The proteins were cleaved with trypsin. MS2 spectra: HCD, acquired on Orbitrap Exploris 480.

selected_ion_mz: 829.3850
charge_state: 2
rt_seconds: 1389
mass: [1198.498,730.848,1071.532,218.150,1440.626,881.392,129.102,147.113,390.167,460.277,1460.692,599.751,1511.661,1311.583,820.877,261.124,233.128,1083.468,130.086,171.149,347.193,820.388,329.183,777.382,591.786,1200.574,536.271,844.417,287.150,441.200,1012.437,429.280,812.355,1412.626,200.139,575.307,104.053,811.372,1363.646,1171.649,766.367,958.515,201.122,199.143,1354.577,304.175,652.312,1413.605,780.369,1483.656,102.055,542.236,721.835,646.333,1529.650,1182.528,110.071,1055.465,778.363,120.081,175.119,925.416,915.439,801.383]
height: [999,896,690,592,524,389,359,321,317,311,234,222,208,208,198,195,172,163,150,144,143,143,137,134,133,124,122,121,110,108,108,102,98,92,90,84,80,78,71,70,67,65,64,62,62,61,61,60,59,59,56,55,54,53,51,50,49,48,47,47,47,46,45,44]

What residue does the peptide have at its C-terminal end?
K, lysine.

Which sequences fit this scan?
FRYANNDMADLEAK (near certain)

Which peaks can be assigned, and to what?
102.055: E immonium; 104.053: M immonium; 120.081: F immonium; 129.102: y1-H2O; 130.086: y1-NH3; 147.113: y1; 200.139: y2-H2O; 201.122: y2-NH3; 218.150: y2; 287.150: b2-NH3; 304.175: b2; 329.183: y3-H2O; 347.193: y3; 441.200: b7 2+; 460.277: y4; 542.236: b9 2+; 575.307: y5; 599.751: b10 2+; 646.333: y6; 652.312: b5; 766.367: b6; 777.382: y7; 820.388: precursor-H2O 2+; 820.877: precursor-NH3 2+; 881.392: b7; 1012.437: b8; 1083.468: b9; 1198.498: b10; 1311.583: b11; 1412.626: a12; 1440.626: b12; 1483.656: a13; 1511.661: b13

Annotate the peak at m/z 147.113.
The peak at m/z 147.113 is y1: the last residue (K), charge 1+.

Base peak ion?
Identity of m/z 1198.498: b10 - the first 10 residues (FRYANNDMAD), charge 1+.

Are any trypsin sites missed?
Cleavage was missed after R2, for a total of 1.

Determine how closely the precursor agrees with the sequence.
Error in ppm: -0.7 (calculated m/z 829.3856).